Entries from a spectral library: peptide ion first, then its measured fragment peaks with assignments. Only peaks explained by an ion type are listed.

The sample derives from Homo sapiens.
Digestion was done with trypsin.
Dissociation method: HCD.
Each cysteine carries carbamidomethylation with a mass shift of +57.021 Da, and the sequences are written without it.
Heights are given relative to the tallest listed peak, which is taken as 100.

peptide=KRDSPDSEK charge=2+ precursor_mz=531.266
101.1078 | 3 "a(1)"
102.0553 | 4 "imm. E"
129.1025 | 82 "y(1)-H2O"
130.0865 | 45 "y(1)-NH3"
147.1131 | 76 "y(1)"
213.0872 | 4 "int PD"
258.1448 | 14 "y(2)-H2O"
268.1772 | 4 "b(2)-NH3"
276.1552 | 10 "y(2)"
285.2034 | 9 "b(2)"
345.1761 | 3 "y(3)-H2O"
363.1880 | 62 "y(3)"
384.6834 | 9 "b(7)-H2O++"
393.6910 | 8 "b(7)++"
400.2311 | 15 "b(3)"
449.2074 | 4 "b(8)-H2O++"
458.2117 | 11 "b(8)++"
467.2203 | 17 "y(8)++"
487.2618 | 9 "b(4)"
522.2605 | 49 "precursor-H2O++"
575.2657 | 10 "y(5)"
662.2983 | 9 "y(6)"
682.3132 | 9 "b(6)-NH3"
699.3420 | 100 "b(6)"
758.3782 | 4 "a(7)"
768.3594 | 14 "b(7)-H2O"
777.3210 | 10 "y(7)"
786.3751 | 17 "b(7)"
887.4221 | 32 "a(8)"
897.4061 | 9 "b(8)-H2O"
898.3922 | 9 "b(8)-NH3"
915.4172 | 83 "b(8)"
933.4350 | 24 "y(8)"
Estimated confidence: confident, 99%

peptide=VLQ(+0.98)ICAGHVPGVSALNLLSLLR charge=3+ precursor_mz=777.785
185.1290 | 3 "int AL"
185.1649 | 36 "a(2)"
197.1289 | 3 "int VP"
200.1388 | 3 "int LN-CO"
201.1229 | 4 "int LS"
213.1598 | 23 "b(2)"
215.1391 | 5 "int LQ(+0.98)-CO"
228.1346 | 9 "int LN"
243.1334 | 3 "int LQ(+0.98)"
254.1501 | 4 "int VPG"
266.1247 | 3 "int AGH"
288.2023 | 5 "y(2)"
341.1806 | 4 "int PGVS"
341.2179 | 43 "int LNL"
365.1905 | 3 "int AGHV"
401.2862 | 12 "y(3)"
454.3051 | 4 "int LNLL"
488.3192 | 56 "y(4)"
567.2874 | 3 "b(11)++"
601.4034 | 73 "y(5)"
651.3432 | 8 "b(13)-H2O++"
660.3458 | 11 "b(13)++"
676.9229 | 16 "y(13)++"
686.8560 | 12 "b(14)-H2O++"
714.4871 | 33 "y(6)"
809.4286 | 4 "b(16)++"
828.5299 | 90 "y(7)"
865.9615 | 14 "b(17)++"
880.4317 | 27 "b(8)"
941.6098 | 43 "y(8)"
979.4974 | 38 "b(9)"
1012.6556 | 17 "y(9)"
1051.0741 | 5 "y(20)-H2O++"
1051.5748 | 17 "y(20)-NH3++"
1060.0853 | 15 "y(20)++"
1099.6870 | 39 "y(10)"
1133.5958 | 15 "b(11)"
1232.6443 | 14 "b(12)"
1255.7676 | 8 "y(12)"
1319.6661 | 3 "b(13)"
1335.7952 | 13 "y(13)-NH3"
1352.8260 | 100 "y(13)"
1390.6989 | 15 "b(14)"
1451.8911 | 5 "y(14)"
Estimated confidence: confident, 99%